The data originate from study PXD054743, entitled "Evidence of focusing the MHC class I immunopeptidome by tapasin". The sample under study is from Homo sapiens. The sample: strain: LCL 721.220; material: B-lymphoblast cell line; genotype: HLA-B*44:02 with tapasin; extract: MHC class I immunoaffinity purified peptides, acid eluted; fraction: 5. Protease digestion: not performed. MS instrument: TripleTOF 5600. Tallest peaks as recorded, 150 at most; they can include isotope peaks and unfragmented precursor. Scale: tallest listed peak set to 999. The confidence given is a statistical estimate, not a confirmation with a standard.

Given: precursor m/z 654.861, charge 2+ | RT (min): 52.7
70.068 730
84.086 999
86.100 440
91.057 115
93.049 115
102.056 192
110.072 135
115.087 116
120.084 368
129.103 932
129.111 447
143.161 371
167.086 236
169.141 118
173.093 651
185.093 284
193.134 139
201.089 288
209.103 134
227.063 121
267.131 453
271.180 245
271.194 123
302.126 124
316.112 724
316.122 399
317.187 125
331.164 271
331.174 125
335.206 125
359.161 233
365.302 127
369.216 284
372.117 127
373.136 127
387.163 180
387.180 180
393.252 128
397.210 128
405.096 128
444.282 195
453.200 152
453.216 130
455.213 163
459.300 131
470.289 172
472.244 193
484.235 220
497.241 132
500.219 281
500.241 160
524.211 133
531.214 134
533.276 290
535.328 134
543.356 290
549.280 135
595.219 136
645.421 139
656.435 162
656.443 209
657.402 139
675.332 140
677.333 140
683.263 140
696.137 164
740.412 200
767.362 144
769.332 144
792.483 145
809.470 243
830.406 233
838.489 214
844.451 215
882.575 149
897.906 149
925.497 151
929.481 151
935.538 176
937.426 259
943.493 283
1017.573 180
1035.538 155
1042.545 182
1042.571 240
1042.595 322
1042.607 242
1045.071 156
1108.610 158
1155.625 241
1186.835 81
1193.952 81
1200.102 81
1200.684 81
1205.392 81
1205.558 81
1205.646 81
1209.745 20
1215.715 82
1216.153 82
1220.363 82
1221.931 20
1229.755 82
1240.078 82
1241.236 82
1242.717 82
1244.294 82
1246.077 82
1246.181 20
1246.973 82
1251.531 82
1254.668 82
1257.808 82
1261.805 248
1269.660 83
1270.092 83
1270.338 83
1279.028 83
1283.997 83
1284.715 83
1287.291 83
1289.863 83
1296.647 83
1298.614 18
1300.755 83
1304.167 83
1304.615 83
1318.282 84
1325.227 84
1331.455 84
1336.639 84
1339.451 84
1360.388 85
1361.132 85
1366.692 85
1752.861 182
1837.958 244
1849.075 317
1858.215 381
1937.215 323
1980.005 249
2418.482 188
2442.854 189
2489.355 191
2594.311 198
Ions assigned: 267.131 = y2 +TF | 809.470 = y7 | 1108.610 = y10 +DAL | 201.089 = b2 +AE | 316.112 = b3 +D | 500.241 = b5 +AL | 830.406 = b8 +TTK | 943.493 = b9 +L | 1042.571 = b10 +V | 925.497 = b9-H2O | 173.093 = a2
Assignment: AEDALTTKLVTF, highly likely, 90%
Modified residues: none
Formula: C59H97N13O20
Share of listed intensity explained: 14%
Cleavages seen: 6 of 11
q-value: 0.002
Protein match: Ketimine reductase mu-crystallin (CRYM, Q14894)
Protein positions: 68-79
Taxon: Homo sapiens
Stretches of unproven order: A1-E2, A4-L5, T6-K8, T11-F12